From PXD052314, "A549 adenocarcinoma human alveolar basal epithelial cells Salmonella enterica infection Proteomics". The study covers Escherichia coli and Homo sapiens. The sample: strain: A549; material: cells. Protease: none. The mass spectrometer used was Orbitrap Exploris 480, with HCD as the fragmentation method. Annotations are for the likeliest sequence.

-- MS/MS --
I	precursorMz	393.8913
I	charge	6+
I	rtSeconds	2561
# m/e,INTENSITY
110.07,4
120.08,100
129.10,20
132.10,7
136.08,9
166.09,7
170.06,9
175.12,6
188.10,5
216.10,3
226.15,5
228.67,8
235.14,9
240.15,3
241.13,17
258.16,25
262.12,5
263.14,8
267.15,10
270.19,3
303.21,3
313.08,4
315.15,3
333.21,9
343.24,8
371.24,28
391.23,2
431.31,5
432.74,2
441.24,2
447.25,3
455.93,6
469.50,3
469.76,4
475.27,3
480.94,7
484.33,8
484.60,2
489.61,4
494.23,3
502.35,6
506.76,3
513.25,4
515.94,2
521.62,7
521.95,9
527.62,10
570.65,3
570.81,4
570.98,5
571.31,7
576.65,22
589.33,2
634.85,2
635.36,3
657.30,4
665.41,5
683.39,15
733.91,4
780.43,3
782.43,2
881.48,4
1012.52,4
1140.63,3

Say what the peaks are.
175.12 y1; 303.21 y2; 431.31 y3; 502.35 y4; 665.41 y5; 333.21 y5++; 780.43 y6; 881.48 y7; 441.24 y7++; 1012.52 y8; 506.76 y8++; 1140.63 y9; 570.81 y9++; 634.85 y10++; 683.39 y11++; 455.93 y11+++; 733.91 y12++; 489.61 y12+++; 527.62 y13+++; 576.65 y14+++; 258.16 b2; 371.24 b3; 484.33 y4-H2O; 432.74 y7-NH3++; 782.43 y13-NH3++; 240.15 b2-H2O; 241.13 b2-NH3; 343.24 a3; 188.10 internal-NT-CO; 216.10 internal-NT; 226.15 internal-PK; 262.12 internal-FN; 270.19 internal-RI; 120.08 imm F; 136.08 imm Y; 635.36 y10++ M+1

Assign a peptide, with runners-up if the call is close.
TRILFFNTPKKMTDYAKKR, probability 99%

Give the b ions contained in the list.
b2 and b3.

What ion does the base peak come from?
m/z 120.08 is imm F: the immonium ion of phenylalanine.

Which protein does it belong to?
26S proteasome non-ATPase regulatory subunit 8 (PSMD8, P48556, Homo sapiens), residues 288 to 306.

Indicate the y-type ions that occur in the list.
y1, y2, y3, y4, y5, y6, y7, y8, y9, y10, y11, y12, y13 and y14.